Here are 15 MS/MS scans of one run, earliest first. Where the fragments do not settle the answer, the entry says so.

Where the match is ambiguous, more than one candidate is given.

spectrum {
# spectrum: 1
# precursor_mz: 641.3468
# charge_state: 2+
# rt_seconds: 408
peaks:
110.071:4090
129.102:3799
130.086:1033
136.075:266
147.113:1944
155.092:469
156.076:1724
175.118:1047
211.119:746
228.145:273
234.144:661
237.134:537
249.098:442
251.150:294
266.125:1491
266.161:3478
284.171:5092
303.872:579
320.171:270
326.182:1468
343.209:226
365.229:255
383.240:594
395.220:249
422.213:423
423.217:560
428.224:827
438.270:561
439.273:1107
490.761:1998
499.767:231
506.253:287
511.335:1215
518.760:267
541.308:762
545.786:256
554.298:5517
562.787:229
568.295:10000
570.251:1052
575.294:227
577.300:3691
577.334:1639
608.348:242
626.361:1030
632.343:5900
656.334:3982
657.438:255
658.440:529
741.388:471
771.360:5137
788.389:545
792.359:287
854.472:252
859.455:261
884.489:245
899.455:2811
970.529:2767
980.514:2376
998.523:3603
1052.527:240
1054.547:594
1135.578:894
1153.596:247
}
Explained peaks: 110.071 immonium H | 129.102 y(1)-H2O | 130.086 y(1)-NH3 | 147.113 y(1) | 211.119 b(2)-NH3 | 228.145 b(2) | 237.134 int(VH) | 266.161 y(2)-H2O | 284.171 y(2) | 365.229 y(3)-H2O | 383.240 y(3) | 428.224 b(4) | 490.761 b(9)-H2O(2+) | 499.767 b(9)(2+) | 511.335 y(4) | 541.308 b(5) | 568.295 b(10)(2+) | 608.348 y(5)-H2O | 626.361 y(5) | 632.343 p-H2O(2+) | 656.334 b(6) | 741.388 y(6) | 771.360 b(7) | 854.472 y(7) | 899.455 b(8) | 970.529 a(9) | 980.514 b(9)-H2O | 998.523 b(9) | 1054.547 y(9) | 1135.578 b(10)
Best candidate: ARAELN(+0.98)DKVHK (prob. 99%)

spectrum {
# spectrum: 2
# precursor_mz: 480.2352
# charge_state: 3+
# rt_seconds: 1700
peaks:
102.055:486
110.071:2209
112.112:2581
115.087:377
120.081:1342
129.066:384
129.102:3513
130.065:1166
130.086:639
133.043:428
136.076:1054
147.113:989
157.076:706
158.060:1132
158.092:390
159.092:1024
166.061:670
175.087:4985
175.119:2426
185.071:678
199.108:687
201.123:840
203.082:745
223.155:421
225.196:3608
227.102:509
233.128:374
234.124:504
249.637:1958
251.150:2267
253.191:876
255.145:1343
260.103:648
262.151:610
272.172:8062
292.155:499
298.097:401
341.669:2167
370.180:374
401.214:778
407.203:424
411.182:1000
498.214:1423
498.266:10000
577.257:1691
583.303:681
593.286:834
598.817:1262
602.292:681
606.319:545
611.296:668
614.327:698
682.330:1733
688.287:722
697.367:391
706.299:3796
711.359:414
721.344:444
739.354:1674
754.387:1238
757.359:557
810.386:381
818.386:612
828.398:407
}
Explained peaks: 102.055 immonium E | 110.071 immonium H | 129.066 int(AG) | 133.043 immonium C(cam) | 158.092 y(1)-NH3 | 159.092 immonium W | 175.119 y(1) | 199.108 int(PE-CO) | 201.123 int(SI) | 223.155 a(2) | 227.102 int(PE) | 249.637 y(4)(2+) | 251.150 b(2) | 255.145 y(2)-NH3 | 260.103 int(GW(+15.99)) | 272.172 y(2) | 298.097 int(HC(+57.02)) | 341.669 b(6)(2+) | 370.180 b(7)(2+) | 401.214 y(3) | 411.182 b(3) | 498.214 b(4) | 498.266 y(4) | 583.303 a(5) | 593.286 b(5)-H2O | 611.296 b(5) | 682.330 b(6) | 711.359 a(7) | 721.344 b(7)-H2O | 739.354 b(7) | 757.359 y(6) | 810.386 y(7)-H2O | 828.398 y(7)
Best candidate: LHC(+57.02)SIAGW(+15.99)PEPR (prob. 75%)

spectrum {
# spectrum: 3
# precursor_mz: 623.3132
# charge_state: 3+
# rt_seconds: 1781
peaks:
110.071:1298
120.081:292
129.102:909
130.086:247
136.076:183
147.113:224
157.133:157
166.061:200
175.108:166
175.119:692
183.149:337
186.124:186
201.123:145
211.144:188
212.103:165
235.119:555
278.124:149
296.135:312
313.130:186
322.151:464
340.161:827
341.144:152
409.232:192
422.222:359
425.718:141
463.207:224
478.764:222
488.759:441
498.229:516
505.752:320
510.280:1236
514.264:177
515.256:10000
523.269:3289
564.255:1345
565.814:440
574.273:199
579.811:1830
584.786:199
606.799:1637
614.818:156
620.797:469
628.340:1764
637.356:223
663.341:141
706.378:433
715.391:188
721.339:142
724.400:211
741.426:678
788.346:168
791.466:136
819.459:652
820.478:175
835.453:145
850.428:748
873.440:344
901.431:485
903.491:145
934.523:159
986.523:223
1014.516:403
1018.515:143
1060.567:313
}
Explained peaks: 110.071 immonium H | 120.081 immonium F | 175.108 a(2) | 175.119 y(1) | 183.149 int(IP-CO) | 211.144 int(IP) | 212.103 int(PN) | 235.119 int(HP) | 322.151 b(3)-H2O | 340.161 b(3) | 341.144 int(PNE) | 488.759 b(8)(2+) | 498.229 y(4)-NH3 | 515.256 y(4) | 564.255 b(9)(2+) | 574.273 b(5) | 620.797 b(10)(2+) | 628.340 y(5) | 637.356 int(PHFVR) | 721.339 b(6) | 724.400 y(6)-NH3 | 741.426 y(6) | 788.346 int(PHFVRC(+47.98))
Best candidate: TTHPHFVRC(+47.98)IIPNER (prob. 90%)

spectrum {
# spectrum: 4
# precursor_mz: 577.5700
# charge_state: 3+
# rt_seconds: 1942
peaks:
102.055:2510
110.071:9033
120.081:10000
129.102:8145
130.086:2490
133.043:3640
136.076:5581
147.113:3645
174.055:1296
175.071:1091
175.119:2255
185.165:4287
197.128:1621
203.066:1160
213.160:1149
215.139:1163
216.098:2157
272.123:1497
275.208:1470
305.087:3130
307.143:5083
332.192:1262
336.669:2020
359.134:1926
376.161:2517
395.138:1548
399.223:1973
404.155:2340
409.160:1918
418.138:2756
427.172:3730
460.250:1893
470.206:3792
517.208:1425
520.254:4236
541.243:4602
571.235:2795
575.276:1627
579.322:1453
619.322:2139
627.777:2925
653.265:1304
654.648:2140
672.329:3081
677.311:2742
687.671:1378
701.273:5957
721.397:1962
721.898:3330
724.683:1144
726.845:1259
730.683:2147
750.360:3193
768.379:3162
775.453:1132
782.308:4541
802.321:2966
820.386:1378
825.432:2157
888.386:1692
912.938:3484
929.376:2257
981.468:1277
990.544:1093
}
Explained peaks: 102.055 immonium E | 110.071 immonium H | 120.081 immonium F | 129.102 y(1)-H2O | 130.086 y(1)-NH3 | 133.043 immonium C(cam) | 136.076 immonium Y | 147.113 y(1) | 307.143 y(2) | 395.138 int(C(+57.02)AY) | 409.160 b(3)-H2O | 427.172 b(3) | 470.206 y(3) | 541.243 y(4) | 653.265 b(5) | 701.273 y(5) | 782.308 b(6) | 802.321 y(6) | 929.376 b(7)
Best candidate: SW(+15.99)HPEEFTC(+57.02)AYC(+57.02)K (prob. 70%)

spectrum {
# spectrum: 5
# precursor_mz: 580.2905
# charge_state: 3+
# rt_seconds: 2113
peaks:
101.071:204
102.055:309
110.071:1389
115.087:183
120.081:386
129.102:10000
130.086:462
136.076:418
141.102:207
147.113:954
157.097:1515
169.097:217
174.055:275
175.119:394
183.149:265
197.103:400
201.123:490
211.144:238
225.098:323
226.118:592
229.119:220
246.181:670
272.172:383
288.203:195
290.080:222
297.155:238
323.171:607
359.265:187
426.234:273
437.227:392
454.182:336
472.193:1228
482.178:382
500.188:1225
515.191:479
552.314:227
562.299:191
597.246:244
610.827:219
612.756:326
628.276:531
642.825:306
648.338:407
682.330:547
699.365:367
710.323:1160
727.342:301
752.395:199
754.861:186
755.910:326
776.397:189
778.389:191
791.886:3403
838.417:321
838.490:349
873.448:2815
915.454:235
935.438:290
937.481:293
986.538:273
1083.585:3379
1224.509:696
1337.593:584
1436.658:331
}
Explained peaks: 101.071 immonium Q | 102.055 immonium E | 110.071 immonium H | 129.102 a(2) | 130.086 y(1)-NH3 | 147.113 y(1) | 157.097 b(2) | 183.149 int(PL-CO) | 197.103 int(SH-CO) | 211.144 int(PL) | 225.098 int(SH) | 226.118 int(PQ) | 246.181 y(2) | 290.080 int(C(+57.02)E) | 359.265 y(3) | 437.227 y(7)(2+) | 500.188 int(GW(+31.99)SH) | 515.191 int(PQC(+57.02)E) | 610.827 y(10)(2+) | 628.276 int(PQC(+57.02)EI) | 648.338 y(5) | 727.342 int(PQC(+57.02)EIV) | 754.861 y(12)-NH3(2+) | 776.397 y(6) | 791.886 y(13)(2+) | 873.448 y(7) | 986.538 y(8) | 1083.585 y(9)
Best candidate: GVGW(+31.99)SHPLPQC(+57.02)EIVK (prob. 85%)

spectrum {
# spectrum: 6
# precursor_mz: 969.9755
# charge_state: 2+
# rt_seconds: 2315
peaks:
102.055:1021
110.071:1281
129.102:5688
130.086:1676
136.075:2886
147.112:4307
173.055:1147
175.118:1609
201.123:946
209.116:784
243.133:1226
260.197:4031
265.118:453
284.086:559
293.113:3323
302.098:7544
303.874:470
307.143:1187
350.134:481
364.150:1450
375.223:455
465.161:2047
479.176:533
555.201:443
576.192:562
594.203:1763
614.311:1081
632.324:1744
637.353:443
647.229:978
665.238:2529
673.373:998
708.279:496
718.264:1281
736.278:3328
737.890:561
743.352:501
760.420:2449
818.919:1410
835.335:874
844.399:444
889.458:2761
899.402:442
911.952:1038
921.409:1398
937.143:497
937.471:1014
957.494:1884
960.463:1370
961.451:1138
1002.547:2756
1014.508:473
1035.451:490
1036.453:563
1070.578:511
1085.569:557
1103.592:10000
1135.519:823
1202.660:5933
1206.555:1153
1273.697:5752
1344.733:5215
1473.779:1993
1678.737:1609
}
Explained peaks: 102.055 immonium E | 129.102 y(1)-H2O | 130.086 y(1)-NH3 | 136.075 immonium Y | 147.112 y(1) | 173.055 b(2) | 201.123 int(VT) | 243.133 int(LE) | 260.197 y(2) | 265.118 int(EY-CO) | 284.086 b(3)-H2O | 293.113 int(EY) | 302.098 b(3) | 350.134 int(GEY) | 364.150 int(YEA) | 375.223 y(3) | 465.161 b(4) | 479.176 int(GEYE) | 576.192 b(5)-H2O | 594.203 b(5) | 614.311 y(5)-H2O | 632.324 y(5) | 637.353 y(11)(2+) | 647.229 b(6)-H2O | 665.238 b(6) | 708.279 a(7) | 718.264 b(7)-H2O | 736.278 b(7) | 760.420 y(6) | 818.919 y(14)(2+) | 889.458 y(7) | 911.952 y(16)(2+) | 960.463 p-H2O(2+) | 1002.547 y(8) | 1103.592 y(9) | 1202.660 y(10) | 1273.697 y(11) | 1344.733 y(12) | 1473.779 y(13) | 1678.737 b(15)
Best candidate: DGEYEAAVTLEKQEDLK isolated at M+1 (prob. 99%)

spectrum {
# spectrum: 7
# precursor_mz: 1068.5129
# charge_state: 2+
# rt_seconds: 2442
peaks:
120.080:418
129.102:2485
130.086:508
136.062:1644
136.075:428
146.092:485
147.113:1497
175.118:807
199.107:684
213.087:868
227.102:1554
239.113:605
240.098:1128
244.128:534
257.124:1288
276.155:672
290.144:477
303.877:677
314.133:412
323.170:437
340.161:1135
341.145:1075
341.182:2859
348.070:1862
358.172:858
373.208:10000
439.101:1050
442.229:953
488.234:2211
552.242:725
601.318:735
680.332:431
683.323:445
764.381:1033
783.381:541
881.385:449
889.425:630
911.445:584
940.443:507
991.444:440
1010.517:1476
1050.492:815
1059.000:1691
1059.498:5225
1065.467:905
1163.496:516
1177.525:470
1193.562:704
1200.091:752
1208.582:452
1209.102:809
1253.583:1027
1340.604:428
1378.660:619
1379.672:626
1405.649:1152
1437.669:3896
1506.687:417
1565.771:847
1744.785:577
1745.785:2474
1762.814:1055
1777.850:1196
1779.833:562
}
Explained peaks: 120.080 immonium F | 129.102 y(1)-H2O | 130.086 y(1)-NH3 | 136.075 immonium Y | 147.113 y(1) | 199.107 int(TP) | 213.087 int(PD) | 227.102 int(PE) | 239.113 b(2)-H2O | 240.098 b(2)-NH3 | 244.128 int(DK) | 257.124 b(2) | 276.155 y(2) | 314.133 int(TPD) | 340.161 b(3)-H2O | 341.145 b(3)-NH3 | 341.182 int(PDK) | 358.172 b(3) | 373.208 y(3) | 442.229 int(TPDK) | 488.234 y(4) | 552.242 b(5)-H2O | 601.318 y(5) | 680.332 b(6)-H2O | 764.381 y(6) | 783.381 y(13)(2+) | 889.425 y(15)(2+) | 911.445 y(7) | 1059.000 p-H2O(2+) | 1059.498 p-NH3(2+) | 1253.583 y(10) | 1437.669 y(12) | 1565.771 y(13) | 1744.785 b(15)-H2O | 1745.785 b(15)-NH3 | 1762.814 b(15) | 1777.850 y(15)
Best candidate: QQTPDKPSPNMFYIDPEK isolated at M+1 (prob. 99%)

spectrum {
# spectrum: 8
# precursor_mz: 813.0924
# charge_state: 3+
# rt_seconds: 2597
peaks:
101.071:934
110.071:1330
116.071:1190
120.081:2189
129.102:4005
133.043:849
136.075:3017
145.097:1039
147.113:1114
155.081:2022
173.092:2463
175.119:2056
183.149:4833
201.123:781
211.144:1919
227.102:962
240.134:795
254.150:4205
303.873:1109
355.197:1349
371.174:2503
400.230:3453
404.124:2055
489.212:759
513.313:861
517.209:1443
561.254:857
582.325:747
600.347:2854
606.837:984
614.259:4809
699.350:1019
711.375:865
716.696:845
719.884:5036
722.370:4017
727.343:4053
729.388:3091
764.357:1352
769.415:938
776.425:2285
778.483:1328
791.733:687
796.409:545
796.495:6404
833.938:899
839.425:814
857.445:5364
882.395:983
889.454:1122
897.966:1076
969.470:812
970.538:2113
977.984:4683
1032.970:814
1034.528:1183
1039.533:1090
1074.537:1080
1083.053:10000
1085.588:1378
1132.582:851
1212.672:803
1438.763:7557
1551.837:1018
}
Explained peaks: 101.071 immonium Q | 133.043 immonium C(cam) | 145.097 a(2) | 155.081 b(2)-H2O | 173.092 b(2) | 175.119 y(1) | 183.149 int(PI-CO) | 201.123 int(TV) | 211.144 int(PI) | 227.102 int(PE) | 254.150 b(3)-H2O | 355.197 int(PEK) | 371.174 int(PIC(+57.02)) | 400.230 y(3) | 404.124 int(C(+57.02)QD) | 513.313 y(4) | 517.209 int(IC(+57.02)QD) | 582.325 int(PEKNI) | 600.347 y(5) | 606.837 y(10)(2+) | 614.259 int(PIC(+57.02)QD) | 711.375 y(6)-H2O | 719.884 y(12)(2+) | 722.370 y(18)(3+) | 727.343 int(PIC(+57.02)QDI) | 729.388 y(6) | 776.425 y(13)(2+) | 833.938 y(14)(2+) | 857.445 y(7) | 889.454 y(15)-NH3(2+) | 897.966 y(15)(2+) | 969.470 y(16)-NH3(2+) | 970.538 y(8) | 977.984 y(16)(2+) | 1034.528 y(17)(2+) | 1074.537 y(18)-NH3(2+) | 1083.053 y(18)(2+) | 1132.582 y(19)(2+) | 1212.672 y(10) | 1438.763 y(12) | 1551.837 y(13)
Best candidate: ATVPIC(+57.02)QDIPEKNIQESLPQR isolated at M+1 (prob. 99%)

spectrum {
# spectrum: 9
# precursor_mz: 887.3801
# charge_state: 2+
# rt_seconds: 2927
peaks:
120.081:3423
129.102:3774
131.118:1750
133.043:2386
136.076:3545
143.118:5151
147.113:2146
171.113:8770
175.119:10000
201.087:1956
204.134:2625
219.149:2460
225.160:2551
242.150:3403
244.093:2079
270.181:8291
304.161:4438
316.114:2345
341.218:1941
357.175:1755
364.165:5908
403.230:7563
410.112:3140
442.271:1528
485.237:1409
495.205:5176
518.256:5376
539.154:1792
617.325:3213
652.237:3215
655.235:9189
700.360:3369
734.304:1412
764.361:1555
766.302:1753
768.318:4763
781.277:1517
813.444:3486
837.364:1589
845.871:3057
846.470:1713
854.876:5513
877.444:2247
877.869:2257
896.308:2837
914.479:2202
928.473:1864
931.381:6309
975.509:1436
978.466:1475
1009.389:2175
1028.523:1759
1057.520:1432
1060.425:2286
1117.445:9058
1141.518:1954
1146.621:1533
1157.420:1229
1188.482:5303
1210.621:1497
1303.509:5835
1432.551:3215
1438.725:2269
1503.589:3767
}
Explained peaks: 129.102 y(1)-H2O | 133.043 immonium C(cam) | 136.076 immonium Y | 143.118 a(2) | 147.113 y(1) | 171.113 b(2) | 201.087 int(AE) | 204.134 y(2) | 244.093 int(DAG) | 270.181 b(3) | 316.114 int(AED) | 341.218 b(4) | 364.165 y(3) | 495.205 y(4) | 655.235 y(5) | 768.318 y(6) | 931.381 y(7) | 1060.425 y(8) | 1117.445 y(9) | 1188.482 y(10) | 1303.509 y(11) | 1432.551 y(12) | 1503.589 y(13)
Best candidate: GLVAEDAGEYLC(+57.02)MC(+57.02)GK isolated at M+1 (prob. 90%)

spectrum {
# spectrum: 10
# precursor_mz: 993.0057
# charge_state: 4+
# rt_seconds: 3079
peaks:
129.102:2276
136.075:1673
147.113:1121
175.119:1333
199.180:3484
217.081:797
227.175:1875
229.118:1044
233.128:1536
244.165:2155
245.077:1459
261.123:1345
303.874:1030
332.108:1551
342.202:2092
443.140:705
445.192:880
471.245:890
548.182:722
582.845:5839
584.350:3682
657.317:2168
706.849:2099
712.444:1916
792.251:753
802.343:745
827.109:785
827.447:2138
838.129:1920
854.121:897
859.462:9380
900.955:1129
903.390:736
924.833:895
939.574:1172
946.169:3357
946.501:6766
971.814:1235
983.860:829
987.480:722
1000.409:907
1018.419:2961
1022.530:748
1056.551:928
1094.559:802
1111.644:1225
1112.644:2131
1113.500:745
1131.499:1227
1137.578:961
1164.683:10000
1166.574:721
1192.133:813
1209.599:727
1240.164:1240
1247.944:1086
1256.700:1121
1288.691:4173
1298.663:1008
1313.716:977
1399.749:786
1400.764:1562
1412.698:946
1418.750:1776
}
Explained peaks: 136.075 immonium Y | 175.119 y(1) | 199.180 a(2) | 217.081 int(ES) | 227.175 b(2) | 229.118 int(LD) | 233.128 int(PY-CO) | 245.077 int(DE) | 261.123 int(PY) | 332.108 int(DES) | 342.202 b(3) | 445.192 int(LDES) | 471.245 b(4) | 582.845 y(10)(2+) | 584.350 y(5) | 712.444 y(6) | 802.343 b(7) | 827.109 y(21)(3+) | 827.447 y(21)(3+) iso1 | 859.462 y(22)(3+) | 903.390 b(8) | 939.574 y(8) | 946.169 y(24)(3+) | 946.501 y(24)(3+) iso1 | 983.860 y(25)(3+) | 1000.409 b(9)-H2O | 1018.419 b(9) | 1113.500 b(10)-H2O | 1131.499 b(10) | 1164.683 y(10) | 1240.164 y(21)(2+) | 1288.691 y(22)(2+) | 1418.750 y(24)(2+)
Best candidate: ILDESEDTDLPYPPPQREANIYM(+15.99)VPQNIKPALQR isolated at M+2 (prob. 85%)

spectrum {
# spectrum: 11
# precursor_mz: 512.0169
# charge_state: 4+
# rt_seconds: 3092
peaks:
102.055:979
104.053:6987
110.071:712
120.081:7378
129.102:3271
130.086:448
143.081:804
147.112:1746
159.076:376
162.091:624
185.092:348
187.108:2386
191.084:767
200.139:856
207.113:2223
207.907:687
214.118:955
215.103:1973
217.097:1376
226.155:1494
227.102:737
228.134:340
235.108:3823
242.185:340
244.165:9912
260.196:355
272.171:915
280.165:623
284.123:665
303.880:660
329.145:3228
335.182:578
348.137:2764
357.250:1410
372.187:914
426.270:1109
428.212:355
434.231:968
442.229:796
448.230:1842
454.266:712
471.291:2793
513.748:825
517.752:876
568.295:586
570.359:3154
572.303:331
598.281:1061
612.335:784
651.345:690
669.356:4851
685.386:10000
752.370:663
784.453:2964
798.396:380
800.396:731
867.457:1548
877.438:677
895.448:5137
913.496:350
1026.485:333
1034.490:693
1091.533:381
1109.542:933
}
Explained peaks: 102.055 immonium E | 104.053 immonium M | 120.081 immonium F | 129.102 y(1)-H2O | 130.086 y(1)-NH3 | 147.112 y(1) | 185.092 int(PS) | 187.108 int(VD-CO) | 200.139 int(NL-CO) | 207.113 a(2) | 214.118 int(VN) | 215.103 int(VD) | 217.097 b(2)-H2O | 226.155 y(2)-H2O | 227.102 int(PE) | 228.134 int(NL) | 235.108 b(2) | 242.185 int(LK) | 244.165 y(2) | 284.123 int(EGP) | 329.145 int(DVN) | 348.137 b(3)-H2O | 357.250 y(3) | 372.187 int(KGEG) | 426.270 int(PSLK) | 428.212 int(VDVN) | 442.229 int(DVNL) | 454.266 y(4)-NH3 | 471.291 y(4) | 517.752 b(10)(2+) | 570.359 y(5) | 612.335 int(PSLKGE) | 685.386 y(6) | 784.453 y(7) | 913.496 y(8) | 1034.490 b(10)
Best candidate: FSMPSLKGEGPEVDVNLPK isolated at M+1 (prob. 99%)

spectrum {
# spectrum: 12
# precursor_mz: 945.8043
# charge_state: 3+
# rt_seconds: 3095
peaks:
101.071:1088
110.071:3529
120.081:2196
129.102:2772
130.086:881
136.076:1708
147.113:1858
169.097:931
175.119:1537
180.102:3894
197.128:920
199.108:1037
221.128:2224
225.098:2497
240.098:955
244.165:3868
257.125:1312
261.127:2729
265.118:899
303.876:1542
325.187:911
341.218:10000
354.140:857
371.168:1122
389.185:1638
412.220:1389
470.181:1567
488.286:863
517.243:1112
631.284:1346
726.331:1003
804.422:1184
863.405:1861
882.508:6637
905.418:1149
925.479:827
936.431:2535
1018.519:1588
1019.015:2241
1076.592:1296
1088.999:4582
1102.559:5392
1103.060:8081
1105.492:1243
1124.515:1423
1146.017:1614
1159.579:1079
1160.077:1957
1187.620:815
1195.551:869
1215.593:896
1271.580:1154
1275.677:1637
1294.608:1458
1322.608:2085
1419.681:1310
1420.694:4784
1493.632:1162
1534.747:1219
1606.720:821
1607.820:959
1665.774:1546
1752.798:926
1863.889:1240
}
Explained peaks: 101.071 immonium Q | 110.071 immonium H | 120.081 immonium F | 129.102 y(1)-H2O | 130.086 y(1)-NH3 | 147.113 y(1) | 169.097 int(PA) | 197.128 b(2)-CH4SO | 244.165 y(2) | 257.125 int(QQ) | 261.127 b(2) | 325.187 b(3)-CH4SO | 341.218 y(3) | 371.168 int(QQN) | 389.185 b(3) | 488.286 y(4) | 517.243 b(4) | 631.284 b(5) | 804.422 y(15)(2+) | 882.508 y(8) | 925.479 y(17)(2+) | 1018.519 y(19)(2+) | 1019.015 y(19)(2+) iso1 | 1076.592 y(10) | 1102.559 y(21)(2+) | 1103.060 y(21)(2+) iso1 | 1159.579 y(22)(2+) | 1160.077 y(22)(2+) iso1 | 1187.620 y(11)-NH3 | 1275.677 y(12) | 1607.820 y(15)
Best candidate: LM(+15.99)QQNPAGELEGFQAQGHPPSLFPPK isolated at M+1 (prob. 99%)

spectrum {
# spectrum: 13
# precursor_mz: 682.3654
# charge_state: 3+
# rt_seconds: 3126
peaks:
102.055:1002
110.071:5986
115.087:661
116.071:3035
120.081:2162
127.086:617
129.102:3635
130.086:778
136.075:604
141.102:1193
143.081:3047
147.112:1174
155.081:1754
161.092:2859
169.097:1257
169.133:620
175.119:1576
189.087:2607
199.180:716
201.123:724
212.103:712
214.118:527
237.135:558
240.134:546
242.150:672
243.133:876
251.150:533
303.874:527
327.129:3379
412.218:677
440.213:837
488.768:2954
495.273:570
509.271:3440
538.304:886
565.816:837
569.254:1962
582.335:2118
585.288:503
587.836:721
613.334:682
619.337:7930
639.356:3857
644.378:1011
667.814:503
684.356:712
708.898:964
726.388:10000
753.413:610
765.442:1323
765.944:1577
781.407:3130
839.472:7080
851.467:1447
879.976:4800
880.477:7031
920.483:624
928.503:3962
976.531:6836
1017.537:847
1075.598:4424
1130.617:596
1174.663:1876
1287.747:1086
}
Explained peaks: 102.055 immonium E | 110.071 immonium H | 127.086 int(PG-CO) | 155.081 int(PG) | 161.092 a(2) | 175.119 y(1) | 189.087 b(2) | 201.123 int(LS) | 212.103 int(PGG) | 237.135 int(VH) | 243.133 int(LE) | 251.150 int(HL) | 327.129 int(PGGD) | 440.213 int(PGGDL) | 488.768 y(10)(2+) | 538.304 y(11)(2+) | 569.254 int(PGGDLE) | 582.335 y(6) | 587.836 y(12)(2+) | 619.337 y(19)(3+) | 639.356 y(7) | 644.378 y(13)(2+) | 708.898 y(14)(2+) | 726.388 y(8) | 765.442 y(15)(2+) | 765.944 y(15)(2+) iso1 | 839.472 y(9) | 851.467 y(17)(2+) | 879.976 y(18)(2+) | 880.477 y(18)(2+) iso1 | 928.503 y(19)(2+) | 976.531 y(10) | 1075.598 y(11) | 1174.663 y(12) | 1287.747 y(13)
Best candidate: STPGGDLELVVHLSGPGGPVR isolated at M+1 (prob. 99%)

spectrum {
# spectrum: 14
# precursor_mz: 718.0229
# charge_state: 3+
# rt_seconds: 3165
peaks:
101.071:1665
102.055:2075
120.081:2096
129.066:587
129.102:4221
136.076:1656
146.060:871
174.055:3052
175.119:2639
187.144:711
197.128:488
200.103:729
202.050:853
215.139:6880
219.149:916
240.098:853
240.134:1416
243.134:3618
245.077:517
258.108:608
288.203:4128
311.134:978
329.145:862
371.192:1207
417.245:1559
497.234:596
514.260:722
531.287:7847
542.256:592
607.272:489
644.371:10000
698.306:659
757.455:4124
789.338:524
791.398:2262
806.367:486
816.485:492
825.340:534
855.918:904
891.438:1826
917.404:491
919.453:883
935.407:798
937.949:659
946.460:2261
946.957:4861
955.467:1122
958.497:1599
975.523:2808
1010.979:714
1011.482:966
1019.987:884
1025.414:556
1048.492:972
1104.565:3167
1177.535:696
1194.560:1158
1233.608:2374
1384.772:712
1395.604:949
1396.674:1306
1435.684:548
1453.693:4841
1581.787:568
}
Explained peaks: 101.071 immonium Q | 102.055 immonium E | 136.076 immonium Y | 175.119 y(1) | 200.103 int(QA) | 215.139 a(2) | 240.098 int(EQ-H2O) | 243.134 b(2) | 258.108 int(EQ) | 288.203 y(2) | 311.134 int(EQA-H2O) | 329.145 int(EQA) | 371.192 b(3) | 417.245 y(3) | 514.260 y(4)-NH3 | 531.287 y(4) | 644.371 y(5) | 698.306 b(11)(2+) | 757.455 y(6) | 791.398 y(12)(2+) | 855.918 y(13)(2+) | 891.438 y(14)(2+) | 919.453 b(8) | 946.460 y(15)-H2O(2+) | 946.957 y(15)-NH3(2+) | 955.467 y(15)(2+) | 958.497 y(7)-NH3 | 975.523 y(7) | 1010.979 y(16)-H2O(2+) | 1011.482 y(16)-NH3(2+) | 1019.987 y(16)(2+) | 1048.492 b(9) | 1104.565 y(8) | 1177.535 b(10) | 1233.608 y(9) | 1395.604 b(11) | 1396.674 y(10) | 1435.684 y(11)-H2O | 1453.693 y(11) | 1581.787 y(12)
Best candidate: LEQAEKGYEEW(+31.99)LLNEIR (prob. 90%)

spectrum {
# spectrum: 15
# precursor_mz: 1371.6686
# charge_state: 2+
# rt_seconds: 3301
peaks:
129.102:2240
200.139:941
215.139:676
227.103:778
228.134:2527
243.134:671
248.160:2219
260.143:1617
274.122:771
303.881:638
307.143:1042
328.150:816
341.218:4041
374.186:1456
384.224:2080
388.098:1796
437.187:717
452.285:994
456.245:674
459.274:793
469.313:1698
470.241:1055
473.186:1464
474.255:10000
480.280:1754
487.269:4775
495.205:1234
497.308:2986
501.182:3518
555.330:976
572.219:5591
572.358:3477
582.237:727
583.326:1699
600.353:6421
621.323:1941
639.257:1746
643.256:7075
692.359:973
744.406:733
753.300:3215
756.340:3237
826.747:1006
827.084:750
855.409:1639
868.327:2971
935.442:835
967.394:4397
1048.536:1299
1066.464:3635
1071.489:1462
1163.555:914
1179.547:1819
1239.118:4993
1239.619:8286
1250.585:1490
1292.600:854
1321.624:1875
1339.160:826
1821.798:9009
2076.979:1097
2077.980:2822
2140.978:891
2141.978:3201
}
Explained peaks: 129.102 y(1)-H2O | 248.160 y(2) | 260.143 b(2) | 328.150 int(PET) | 341.218 int(NLI) | 374.186 b(3) | 456.245 y(4)-H2O | 459.274 a(4) | 469.313 int(KNLI) | 470.241 b(4)-NH3 | 474.255 y(4) | 487.269 b(4) | 572.358 a(5) | 583.326 b(5)-NH3 | 600.353 b(5) | 621.323 y(5) | 692.359 y(6) | 935.442 y(8) | 1048.536 y(9) | 1163.555 y(10) | 1292.600 y(11) | 2076.979 y(18)-CH4SO | 2077.980 y(18)-CH4SO iso1 | 2140.978 y(18) | 2141.978 y(18) iso1
Best candidate: MKNLIPFDQM(+15.99)TIEDLNEAFPETK isolated at M+2 (prob. 95%)

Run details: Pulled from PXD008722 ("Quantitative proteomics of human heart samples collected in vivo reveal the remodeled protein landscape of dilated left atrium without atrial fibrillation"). Sample organism: Homo sapiens. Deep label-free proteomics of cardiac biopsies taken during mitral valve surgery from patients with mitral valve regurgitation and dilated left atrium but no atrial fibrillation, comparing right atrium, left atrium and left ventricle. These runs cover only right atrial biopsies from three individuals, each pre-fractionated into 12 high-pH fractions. The sample was digested using trypsin. Acquisition: HCD on Q Exactive.